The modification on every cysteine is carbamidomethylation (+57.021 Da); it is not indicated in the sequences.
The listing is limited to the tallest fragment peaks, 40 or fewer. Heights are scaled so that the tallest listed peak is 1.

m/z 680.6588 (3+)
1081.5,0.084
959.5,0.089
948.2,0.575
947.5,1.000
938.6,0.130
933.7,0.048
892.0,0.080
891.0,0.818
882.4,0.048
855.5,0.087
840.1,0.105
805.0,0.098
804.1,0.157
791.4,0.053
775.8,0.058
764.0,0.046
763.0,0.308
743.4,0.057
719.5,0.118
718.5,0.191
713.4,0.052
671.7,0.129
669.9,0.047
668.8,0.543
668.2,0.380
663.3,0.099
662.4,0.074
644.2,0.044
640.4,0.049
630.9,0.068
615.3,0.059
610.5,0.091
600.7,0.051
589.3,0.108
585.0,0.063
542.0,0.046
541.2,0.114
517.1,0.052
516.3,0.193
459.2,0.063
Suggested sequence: M(ox)TDSELM(ox)QLSEQVGQALK, probability 90%
Calculated monoisotopic mass: 2038.9551 Da | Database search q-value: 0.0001 | Source protein: Nicotinamide-nucleotide amidohydrolase PncC (pncC, P0A6G3) | Residues: 1-18 | Organism: Escherichia coli | Observed mass: 2038.955 Da | Residues the ladder does not order: M1-M7, Q8-L9, Q15-A16, L17-K18
Annotated peaks:
459.2 y4
516.3 y5
615.3 y6
743.4 y7
959.5 y9
600.7 y11++
840.1 b7
1081.5 b9
541.2 b9++
585.0 b10++
713.4 b12++
763.0 b13++
791.4 b14++
891.0 b16++
640.4 b11-H2O++
855.5 b15++ or y8-NH3
938.6 b17-H2O++ or y17-NH3++

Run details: The analysed material came from Escherichia coli. Sample details: method: C18 nanoLC, Orbitrap Fusion Lumos, positive mode, DDA CID. Digestion: trypsin. Ions fragmented via CID. Fragment tolerance: 0.5 m/z.